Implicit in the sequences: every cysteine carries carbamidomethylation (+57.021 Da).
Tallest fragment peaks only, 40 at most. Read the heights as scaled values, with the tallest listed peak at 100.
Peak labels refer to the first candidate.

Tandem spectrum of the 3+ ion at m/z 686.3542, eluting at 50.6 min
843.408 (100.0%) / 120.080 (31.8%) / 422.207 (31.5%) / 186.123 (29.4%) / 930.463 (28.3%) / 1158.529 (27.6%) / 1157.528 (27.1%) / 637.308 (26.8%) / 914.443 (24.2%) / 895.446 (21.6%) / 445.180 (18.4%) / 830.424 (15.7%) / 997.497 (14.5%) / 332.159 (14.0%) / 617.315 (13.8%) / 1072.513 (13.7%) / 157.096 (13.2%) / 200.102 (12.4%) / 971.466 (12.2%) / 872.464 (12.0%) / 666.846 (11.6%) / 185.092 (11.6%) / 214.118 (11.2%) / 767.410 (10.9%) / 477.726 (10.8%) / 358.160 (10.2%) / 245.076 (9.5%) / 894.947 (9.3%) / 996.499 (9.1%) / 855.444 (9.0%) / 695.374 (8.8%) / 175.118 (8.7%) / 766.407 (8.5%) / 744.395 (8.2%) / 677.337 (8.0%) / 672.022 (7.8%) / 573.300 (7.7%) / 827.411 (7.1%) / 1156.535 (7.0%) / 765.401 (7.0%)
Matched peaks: 175.12 [y1 +R]; 617.32 [y5]; 843.41 [y7 +PE]; 422.21 [y7²⁺]; 971.47 [y8 +Q]; 1072.51 [y9 +T]; 185.09 [b2 +SP]; 332.16 [b3 +F]; 573.30 [b5 +LQ]; 744.40 [b6 +K(+43.01)]; 872.46 [b7 +Q]; 477.73 [y8-NH3²⁺]; 157.10 [a2]; 120.08 [immonium F]
Best candidate: SPFLQK(+43.01)QLTQPETHFGR [high]
Mass error: -4.0 ppm; From protein: Drebrin-like protein (DBNL, Q9UJU6); Neutral mass: 2056.041 Da; Order not shown by the fragments: S1-P2, L4-Q5, P11-E12, T13-G16

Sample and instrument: Sample: Homo sapiens. Sample conditions: material: colon biopsy tissue; clinical group: severe ulcerative colitis; treatment: none (no infliximab history). Enzyme used for proteolysis: trypsin. Spectra from Orbitrap Exploris 480, fragmentation method HCD.